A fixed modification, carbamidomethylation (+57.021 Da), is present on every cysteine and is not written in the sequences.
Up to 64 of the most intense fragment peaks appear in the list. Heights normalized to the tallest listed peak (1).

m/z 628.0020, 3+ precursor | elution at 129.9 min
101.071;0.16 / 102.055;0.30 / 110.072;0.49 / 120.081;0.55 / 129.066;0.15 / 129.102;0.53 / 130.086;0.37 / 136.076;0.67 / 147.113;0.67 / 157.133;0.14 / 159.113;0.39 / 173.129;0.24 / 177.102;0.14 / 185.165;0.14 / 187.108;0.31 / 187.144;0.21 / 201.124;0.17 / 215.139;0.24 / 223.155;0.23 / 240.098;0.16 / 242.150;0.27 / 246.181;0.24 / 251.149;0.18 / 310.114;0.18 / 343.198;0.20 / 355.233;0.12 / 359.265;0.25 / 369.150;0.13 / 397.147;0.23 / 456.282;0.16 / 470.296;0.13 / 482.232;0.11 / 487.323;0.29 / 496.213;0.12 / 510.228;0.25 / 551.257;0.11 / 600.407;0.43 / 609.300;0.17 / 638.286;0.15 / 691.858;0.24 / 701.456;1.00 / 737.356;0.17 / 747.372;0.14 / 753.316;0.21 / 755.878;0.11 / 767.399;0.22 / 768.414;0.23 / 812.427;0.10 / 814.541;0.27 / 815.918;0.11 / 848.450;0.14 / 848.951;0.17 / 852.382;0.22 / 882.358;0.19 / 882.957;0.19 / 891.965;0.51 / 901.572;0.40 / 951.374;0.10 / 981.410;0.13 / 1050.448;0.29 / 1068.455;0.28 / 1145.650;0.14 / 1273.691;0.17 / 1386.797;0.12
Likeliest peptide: VSDGHLQDESLTLQLVK (confident)
Molecular formula: C81H136N22O29
Theoretical neutral mass: 1880.9844 Da
Precursor mass error: -0.1 ppm
Matched intensity: 72%
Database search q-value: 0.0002
Protein match: Protein mono-ADP-ribosyltransferase PARP4 (PARP4, Q9UKK3)
Protein's organism: Homo sapiens
Residues whose order the peaks leave open: D3-H5
Identified fragments:
147.11	y1
246.18	y2
359.27	y3
487.32	y4
600.41	y5
701.46	y6
814.54	y7
901.57	y8
1145.65	y10
1273.69	y11
1386.80	y12
848.45	y15 2+
891.97	y16 2+
187.11	b2
496.21	b5
609.30	b6
737.36	b7
852.38	b8
1068.46	b10
129.10	y1-H2O
130.09	y1-NH3
470.30	y4-NH3
882.96	y16-H2O 2+
1050.45	b10-H2O
159.11	a2
173.13	internal SL-CO
187.14	internal LT-CO
201.12	internal SL
215.14	internal LT
223.16	internal HL-CO
242.15	internal LQ
251.15	internal HL
310.11	internal DGH
343.20	internal TLQ
355.23	internal LQL
397.15	internal SDGH
456.28	internal LTLQ
101.07	imm Q
102.06	imm E
110.07	imm H
848.95	y15 2+ isotope

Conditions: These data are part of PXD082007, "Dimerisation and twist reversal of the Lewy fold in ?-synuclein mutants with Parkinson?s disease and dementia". In terms of species, the sample is from Homo sapiens. Conditions of this sample: material: brain; extract: sarkosyl-insoluble fraction; method: label-free LC-MS/MS, Q Exactive Plus. enzyme=trypsin. Precursor fragmentation: HCD.